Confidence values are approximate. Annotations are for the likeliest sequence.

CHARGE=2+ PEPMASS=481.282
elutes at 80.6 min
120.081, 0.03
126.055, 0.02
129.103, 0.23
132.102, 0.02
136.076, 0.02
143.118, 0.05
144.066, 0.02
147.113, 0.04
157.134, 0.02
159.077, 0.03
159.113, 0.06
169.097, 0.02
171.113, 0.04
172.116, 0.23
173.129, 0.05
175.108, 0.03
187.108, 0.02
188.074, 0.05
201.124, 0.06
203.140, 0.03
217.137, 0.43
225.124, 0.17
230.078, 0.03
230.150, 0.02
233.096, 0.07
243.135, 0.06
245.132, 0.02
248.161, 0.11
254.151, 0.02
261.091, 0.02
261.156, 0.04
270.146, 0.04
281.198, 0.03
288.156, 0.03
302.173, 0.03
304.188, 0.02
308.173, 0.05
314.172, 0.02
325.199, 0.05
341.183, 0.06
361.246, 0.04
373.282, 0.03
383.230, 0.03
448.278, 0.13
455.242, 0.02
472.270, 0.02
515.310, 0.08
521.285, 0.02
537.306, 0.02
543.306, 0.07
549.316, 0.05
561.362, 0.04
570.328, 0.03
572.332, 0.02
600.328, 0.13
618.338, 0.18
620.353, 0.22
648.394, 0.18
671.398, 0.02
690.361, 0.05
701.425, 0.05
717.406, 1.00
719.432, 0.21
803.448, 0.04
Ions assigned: {"y1-H2O": 129.103, "y7": 719.432, "y6": 648.394, "b2-H2O": 225.124, "y4": 448.278, "y2": 248.161, "b2": 243.135, "y7-H2O": 701.425, "y3": 361.246, "y1": 147.113, "internal SLS-H2O": 270.146, "y5": 561.362, "internal SIT": 302.173, "internal SLS": 288.156, "y2-H2O": 230.150, "b3": 314.172}
Candidate: LEASLSITK (confidence 0.99)
Chemical formula: C42H76N10O15 | Bond coverage: 7 of 8 | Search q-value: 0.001 | Source protein: NPC1-like intracellular cholesterol transporter 1 (NPC1L1, Q9UHC9) | Organism: Homo sapiens | Order not shown by the fragments: L1-E2

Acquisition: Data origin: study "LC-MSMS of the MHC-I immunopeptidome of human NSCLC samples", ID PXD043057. This one is from Homo sapiens. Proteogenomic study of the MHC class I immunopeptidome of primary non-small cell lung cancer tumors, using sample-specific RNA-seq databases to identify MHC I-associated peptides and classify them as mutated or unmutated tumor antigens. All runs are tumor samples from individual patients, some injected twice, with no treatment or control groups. Prep note: protease digestion skipped. The mass spectrometer was orbitrap.